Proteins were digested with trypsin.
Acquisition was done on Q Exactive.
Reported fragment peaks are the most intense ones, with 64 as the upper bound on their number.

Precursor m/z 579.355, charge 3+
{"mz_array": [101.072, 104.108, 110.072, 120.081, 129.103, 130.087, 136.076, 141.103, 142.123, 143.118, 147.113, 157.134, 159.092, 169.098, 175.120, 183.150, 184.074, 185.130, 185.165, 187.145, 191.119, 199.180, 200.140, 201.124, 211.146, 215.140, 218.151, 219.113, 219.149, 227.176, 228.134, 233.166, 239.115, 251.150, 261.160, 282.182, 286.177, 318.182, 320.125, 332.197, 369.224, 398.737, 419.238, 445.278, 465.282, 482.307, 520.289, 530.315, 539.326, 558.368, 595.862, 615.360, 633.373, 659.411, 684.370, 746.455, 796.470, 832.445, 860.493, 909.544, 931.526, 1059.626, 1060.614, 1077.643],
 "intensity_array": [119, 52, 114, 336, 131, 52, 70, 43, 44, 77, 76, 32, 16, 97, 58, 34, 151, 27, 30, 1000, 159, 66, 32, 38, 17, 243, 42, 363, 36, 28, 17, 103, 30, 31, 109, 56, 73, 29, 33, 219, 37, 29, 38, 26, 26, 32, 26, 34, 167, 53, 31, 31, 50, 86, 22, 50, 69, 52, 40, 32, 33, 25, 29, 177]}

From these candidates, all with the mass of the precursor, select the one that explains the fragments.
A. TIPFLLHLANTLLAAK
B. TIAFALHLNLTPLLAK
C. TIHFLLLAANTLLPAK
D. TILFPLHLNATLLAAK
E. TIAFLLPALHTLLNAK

Result: E, TIAFLLPALHTLLNAK. Matched ions (b and y): 3 for A, 4 for B, 4 for C, 3 for D and 14 for E.

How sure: 99%
Fragment annotation: 147.113 = y(1) | 218.151 = y(2) | 332.197 = y(3) | 445.278 = y(4) | 558.368 = y(5) | 796.470 = y(7) | 398.737 = y(7)^2 | 909.544 = y(8) | 595.862 = y(11)^2 | 215.140 = b(2) | 286.177 = b(3) | 659.411 = b(6) | 1077.643 = b(10) | 539.326 = b(10)^2 | 129.103 = y(1)-H2O | 130.087 = y(1)-NH3 | 200.140 = y(2)-H2O | 201.124 = y(2)-NH3 | 1060.614 = y(10)-NH3 | 1059.626 = b(10)-H2O | 530.315 = b(10)-H2O^2 | 187.145 = a(2) | 141.103 = internal PA-CO | 157.134 = internal IA-CO | 169.098 = internal PA | 183.150 = internal LP-CO | 185.130 = internal IA | 191.119 = internal AF-CO | 199.180 = internal LL-CO | 211.146 = internal LP | 219.113 = internal AF | 227.176 = internal LL | 228.134 = internal LN | 233.166 = internal FL-CO | 239.115 = internal HT | 251.150 = internal LH | 261.160 = internal FL | 282.182 = internal LPA | 419.238 = internal PALH | 465.282 = internal LHTL | 520.289 = internal PALHT | 633.373 = internal PALHTL | 110.072 = H immonium | 120.081 = F immonium